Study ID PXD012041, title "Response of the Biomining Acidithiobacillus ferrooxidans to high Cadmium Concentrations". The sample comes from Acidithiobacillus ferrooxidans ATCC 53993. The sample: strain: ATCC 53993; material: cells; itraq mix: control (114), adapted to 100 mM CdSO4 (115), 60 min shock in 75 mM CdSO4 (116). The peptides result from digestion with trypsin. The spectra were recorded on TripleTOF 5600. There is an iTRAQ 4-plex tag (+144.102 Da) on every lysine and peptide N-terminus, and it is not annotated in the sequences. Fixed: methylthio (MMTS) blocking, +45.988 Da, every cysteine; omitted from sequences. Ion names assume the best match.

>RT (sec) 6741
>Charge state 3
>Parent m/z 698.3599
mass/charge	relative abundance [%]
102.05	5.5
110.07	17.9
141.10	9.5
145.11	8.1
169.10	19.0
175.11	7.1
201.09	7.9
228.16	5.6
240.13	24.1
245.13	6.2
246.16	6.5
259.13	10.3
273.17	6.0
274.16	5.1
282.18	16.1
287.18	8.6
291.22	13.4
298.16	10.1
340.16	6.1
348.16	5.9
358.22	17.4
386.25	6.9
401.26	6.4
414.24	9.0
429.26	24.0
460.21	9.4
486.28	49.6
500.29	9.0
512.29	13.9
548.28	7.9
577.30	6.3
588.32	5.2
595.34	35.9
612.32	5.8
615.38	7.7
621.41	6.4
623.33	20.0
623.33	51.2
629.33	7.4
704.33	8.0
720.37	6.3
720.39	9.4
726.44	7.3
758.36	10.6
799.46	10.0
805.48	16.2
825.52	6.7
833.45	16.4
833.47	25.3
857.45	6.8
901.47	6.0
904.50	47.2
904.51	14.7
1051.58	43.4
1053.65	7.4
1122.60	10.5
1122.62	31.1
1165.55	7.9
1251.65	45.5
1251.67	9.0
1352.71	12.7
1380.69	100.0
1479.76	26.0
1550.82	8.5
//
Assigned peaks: 414.24 -> y_5 | 287.18 -> b_2 | 358.22 -> b_3 | 429.26 -> b_4 | 486.28 -> b_5 | 623.33 -> b_6 | 720.39 -> b_7 | 833.47 -> b_8 | 904.51 -> b_9 | 1051.58 -> b_10 | 1122.62 -> b_11 | 1251.67 -> b_12 | 1380.69 -> b_13 | 1479.76 -> b_14 | 1550.82 -> b_15 | 401.26 -> a_4 | 595.34 -> a_6 | 805.48 -> a_8 | 141.10 -> int PA-CO | 169.10 -> int PA | 240.13 -> int PAA | 282.18 -> int PLA | 500.29 -> int PLAFA | 629.33 -> int PLAFAE | 102.05 -> E immonium | 110.07 -> H immonium | 145.11 -> intact tag
Assignment: AAAAGHPLAFAEEVAEPAAVG (0.99)
Modified residues: only the fixed ones
Theoretical neutral mass: 2092.0711 Da
Mass error: -6.3 ppm
Share of listed intensity explained: 61%
Source protein: Protein RecA (recA, B5EQ47)
Residues: 325-345
Organism: Acidithiobacillus ferrooxidans
Observed mass: 2092.058 Da
Stretches of unproven order: A1-A2, P17-G21